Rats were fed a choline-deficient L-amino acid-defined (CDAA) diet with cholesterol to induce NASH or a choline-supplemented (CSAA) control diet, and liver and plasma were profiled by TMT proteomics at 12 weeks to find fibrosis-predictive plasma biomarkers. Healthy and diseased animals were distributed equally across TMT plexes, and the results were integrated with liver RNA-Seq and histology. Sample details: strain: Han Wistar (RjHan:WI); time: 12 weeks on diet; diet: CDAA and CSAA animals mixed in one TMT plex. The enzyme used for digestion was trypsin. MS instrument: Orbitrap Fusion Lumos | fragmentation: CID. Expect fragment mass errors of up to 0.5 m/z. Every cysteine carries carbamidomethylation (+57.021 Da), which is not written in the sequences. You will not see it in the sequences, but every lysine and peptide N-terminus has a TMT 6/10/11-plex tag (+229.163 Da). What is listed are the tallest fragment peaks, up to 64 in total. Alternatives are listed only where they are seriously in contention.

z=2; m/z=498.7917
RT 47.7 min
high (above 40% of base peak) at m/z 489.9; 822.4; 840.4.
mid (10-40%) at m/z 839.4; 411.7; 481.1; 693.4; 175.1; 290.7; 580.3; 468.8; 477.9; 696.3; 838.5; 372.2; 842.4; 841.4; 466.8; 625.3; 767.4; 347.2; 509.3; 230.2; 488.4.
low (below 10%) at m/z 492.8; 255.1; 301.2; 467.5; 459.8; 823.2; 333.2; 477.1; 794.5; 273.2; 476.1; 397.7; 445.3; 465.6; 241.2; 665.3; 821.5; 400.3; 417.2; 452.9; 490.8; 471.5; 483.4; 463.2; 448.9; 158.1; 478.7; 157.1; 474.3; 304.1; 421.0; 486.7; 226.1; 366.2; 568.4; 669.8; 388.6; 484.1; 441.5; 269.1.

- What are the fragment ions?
  175.1: y1 +R
304.1: y2 +E
417.2: y3 +L
625.3: y5 +HA
696.3: y6 +A
301.2: b1 +A
372.2: b2 +A
509.3: b3 +H
580.3: b4 +A
290.7: b4^2
693.4: b5 +L
347.2: b5^2
822.4: b6 +E
411.7: b6^2
157.1: y1-H2O
158.1: y1-NH3
400.3: y3-NH3
273.2: a1
794.5: a6
489.9: precursor-H2O^2
823.2: b6 iso1

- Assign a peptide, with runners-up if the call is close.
  AAHALER (0.99)

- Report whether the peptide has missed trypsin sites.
  No missed sites.

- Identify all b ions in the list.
  b1, b2, b3, b4, b5 and b6.